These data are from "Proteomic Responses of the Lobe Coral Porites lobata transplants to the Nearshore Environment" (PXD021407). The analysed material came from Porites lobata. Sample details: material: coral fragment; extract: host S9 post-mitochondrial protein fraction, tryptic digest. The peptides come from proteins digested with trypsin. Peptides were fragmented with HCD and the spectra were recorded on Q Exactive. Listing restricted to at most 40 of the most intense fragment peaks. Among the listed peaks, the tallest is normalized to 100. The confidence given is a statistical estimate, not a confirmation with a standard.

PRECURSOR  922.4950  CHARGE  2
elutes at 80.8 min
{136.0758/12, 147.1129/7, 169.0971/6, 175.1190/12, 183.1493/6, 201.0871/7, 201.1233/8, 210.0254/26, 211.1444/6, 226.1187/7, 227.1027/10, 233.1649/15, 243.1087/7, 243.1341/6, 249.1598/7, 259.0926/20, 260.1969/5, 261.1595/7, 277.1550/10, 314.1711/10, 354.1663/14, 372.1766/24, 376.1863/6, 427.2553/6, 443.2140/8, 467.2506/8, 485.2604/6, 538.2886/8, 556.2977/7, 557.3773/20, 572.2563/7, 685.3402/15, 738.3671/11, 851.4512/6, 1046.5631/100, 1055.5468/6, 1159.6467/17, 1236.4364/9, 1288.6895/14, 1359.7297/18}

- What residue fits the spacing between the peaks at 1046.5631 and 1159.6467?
  The gap equals 113.0836 and corresponds to leucine or isoleucine (L/I), which has a residue mass of 113.0841.

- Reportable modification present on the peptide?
  None to report.

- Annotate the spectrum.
  1046.56 is y9, 372.18 is b3, 557.38 is y5, 259.09 is b2, 1359.73 is y12, 1159.65 is y10, 685.34 is b6, 354.17 is b3-H2O, 1288.69 is y11, 136.08 is Imm-Y, 175.12 is y1, 314.17 is int. LAE, 538.29 is b5-H2O, 467.25 is b4-H2O, 556.30 is b5, 201.09 is int. AE, 211.14 is int. IP, 183.15 is int. IP-CO, 485.26 is b4, 243.13 is int. EL, 427.26 is int. ELLA

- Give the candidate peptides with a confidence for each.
  EELLAEIPNYDGLIVR
Est. probability: 99%

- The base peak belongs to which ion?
  The signal at m/z 1046.5631 corresponds to y9, namely the last 9 residues (PNYDGLIVR), charge 1+.

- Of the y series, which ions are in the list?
  y1, y5, y9, y10, y11 and y12.